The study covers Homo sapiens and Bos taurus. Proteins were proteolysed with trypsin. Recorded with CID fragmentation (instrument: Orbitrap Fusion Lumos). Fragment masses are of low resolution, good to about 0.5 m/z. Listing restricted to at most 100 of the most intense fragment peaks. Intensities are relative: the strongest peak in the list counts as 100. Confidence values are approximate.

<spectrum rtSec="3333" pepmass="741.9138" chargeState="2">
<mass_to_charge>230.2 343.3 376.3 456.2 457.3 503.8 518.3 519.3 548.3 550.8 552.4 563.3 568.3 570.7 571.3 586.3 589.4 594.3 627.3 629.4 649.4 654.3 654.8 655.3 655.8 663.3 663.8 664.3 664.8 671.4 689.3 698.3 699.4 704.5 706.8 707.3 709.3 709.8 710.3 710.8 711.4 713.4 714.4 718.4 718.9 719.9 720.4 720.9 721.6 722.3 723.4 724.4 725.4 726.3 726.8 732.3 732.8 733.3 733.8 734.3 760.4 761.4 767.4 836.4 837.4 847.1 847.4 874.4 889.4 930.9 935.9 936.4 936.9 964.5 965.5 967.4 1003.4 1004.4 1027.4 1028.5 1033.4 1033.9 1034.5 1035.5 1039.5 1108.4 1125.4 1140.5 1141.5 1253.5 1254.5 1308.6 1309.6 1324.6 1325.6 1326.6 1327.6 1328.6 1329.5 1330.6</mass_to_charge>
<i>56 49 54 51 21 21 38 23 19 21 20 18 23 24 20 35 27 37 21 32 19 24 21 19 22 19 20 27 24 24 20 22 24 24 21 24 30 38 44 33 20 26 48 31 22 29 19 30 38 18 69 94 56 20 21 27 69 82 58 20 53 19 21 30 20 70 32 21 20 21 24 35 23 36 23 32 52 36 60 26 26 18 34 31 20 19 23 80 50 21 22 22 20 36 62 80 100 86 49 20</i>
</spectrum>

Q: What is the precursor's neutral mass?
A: Taking the proton mass 1.00728 off the m/z and then multiplying by 2 gives 1481.813 Da.

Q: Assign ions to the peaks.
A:
- y5, 519.3
- y7 +LQ, 760.4
- y8 +E, 889.4
- y9 +N, 1003.4
- y10 +H, 1140.5
- b1 +(tmt)-L, 343.3
- b3 +HN, 594.3
- b4 +E, 723.4
- b5 +L, 836.4
- b6 +Q, 964.5
- b8 +SG, 1108.4
- b10 +SL, 1308.6
- parent-H2O^2, 732.8
- y7+i, 761.4
- b5+i, 837.4
- b6+i, 965.5
- y9+i, 1004.4
- y10+i, 1141.5
- b10+i, 1309.6

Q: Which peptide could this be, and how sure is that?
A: (tmt)-LHNELQSGSLR, 0.99

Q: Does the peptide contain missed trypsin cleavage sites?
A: Zero missed sites.

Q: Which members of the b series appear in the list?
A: b1, b3, b4, b5, b6, b8 and b10.

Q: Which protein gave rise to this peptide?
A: RRP12-like protein (RRP12, Q5JTH9, Homo sapiens), residues 58 to 68; the same sequence is also encoded elsewhere (other genes: 1).